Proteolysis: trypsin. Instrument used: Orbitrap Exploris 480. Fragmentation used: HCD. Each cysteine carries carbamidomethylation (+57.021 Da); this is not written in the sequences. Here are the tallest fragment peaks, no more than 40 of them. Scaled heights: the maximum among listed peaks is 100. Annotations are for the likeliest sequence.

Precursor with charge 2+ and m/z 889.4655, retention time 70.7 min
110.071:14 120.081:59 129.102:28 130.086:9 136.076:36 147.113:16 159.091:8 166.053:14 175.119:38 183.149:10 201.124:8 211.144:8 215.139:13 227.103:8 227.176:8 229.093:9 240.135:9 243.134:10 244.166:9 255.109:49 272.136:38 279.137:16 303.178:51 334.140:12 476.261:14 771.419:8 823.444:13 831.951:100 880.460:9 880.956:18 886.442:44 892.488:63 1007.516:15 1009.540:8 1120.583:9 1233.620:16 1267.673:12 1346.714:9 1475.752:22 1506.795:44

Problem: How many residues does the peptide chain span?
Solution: Residue count: 15.

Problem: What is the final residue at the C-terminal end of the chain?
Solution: Arginine, i.e. R.

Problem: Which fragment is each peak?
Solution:
175.119  y1+
303.178  y2+
892.488  y7+
1007.516  y8+
1267.673  y10+
1506.795  y13+
831.951  y14++
272.136  b2+
771.419  b7+
886.442  b8+
1233.620  b11+
1346.714  b12+
1475.752  b13+
823.444  y14-NH3++
255.109  b2-NH3+
880.460  precursor-H2O++
880.956  precursor-NH3++
215.139  int(IE-CO)
227.176  int(LI)
240.135  int(PAA)
243.134  int(IE)
120.081  imm. F

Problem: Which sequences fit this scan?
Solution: DRPAAFLDSFLIEQR
Est. probability: 99%